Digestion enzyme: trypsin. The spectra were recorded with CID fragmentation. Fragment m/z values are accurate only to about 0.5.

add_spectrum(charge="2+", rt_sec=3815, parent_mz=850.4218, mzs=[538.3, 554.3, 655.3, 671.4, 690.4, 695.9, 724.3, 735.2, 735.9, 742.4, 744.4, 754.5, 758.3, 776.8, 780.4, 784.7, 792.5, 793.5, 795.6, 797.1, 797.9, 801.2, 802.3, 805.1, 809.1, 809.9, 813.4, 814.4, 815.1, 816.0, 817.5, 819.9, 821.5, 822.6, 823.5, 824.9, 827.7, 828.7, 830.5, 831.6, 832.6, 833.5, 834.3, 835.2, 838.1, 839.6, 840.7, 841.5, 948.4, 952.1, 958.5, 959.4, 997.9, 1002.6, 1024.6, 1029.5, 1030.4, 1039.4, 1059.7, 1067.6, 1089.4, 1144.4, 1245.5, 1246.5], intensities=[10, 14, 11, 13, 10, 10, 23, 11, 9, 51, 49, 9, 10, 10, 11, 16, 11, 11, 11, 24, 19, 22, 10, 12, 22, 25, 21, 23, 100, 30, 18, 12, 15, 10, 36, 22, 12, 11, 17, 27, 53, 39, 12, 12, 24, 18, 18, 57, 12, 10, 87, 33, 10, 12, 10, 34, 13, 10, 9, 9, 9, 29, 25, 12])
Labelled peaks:
958.5  y7
1029.5  y8
1245.5  y10
744.4  y12(2+)
671.4  b6
742.4  b7
839.6  b8
1002.6  b9
821.5  b8-H2O
538.3  y4 or b5-H2O
841.5  precursor-H2O(2+)
822.6  b8-H2O M+1
959.4  y7 M+1
1030.4  y8 M+1
1246.5  y10 M+1
Sequence: VILETDAPYC(+57.02)YLSR [very strong, 99%]
Modifications: carbamidomethylation on C10
Elemental formula: C76H118N18O24S
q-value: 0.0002
Observed mass: 1698.829 Da
Order not fixed by the main ion series: V1-I2, L3-E4, T5-D6, C10-R14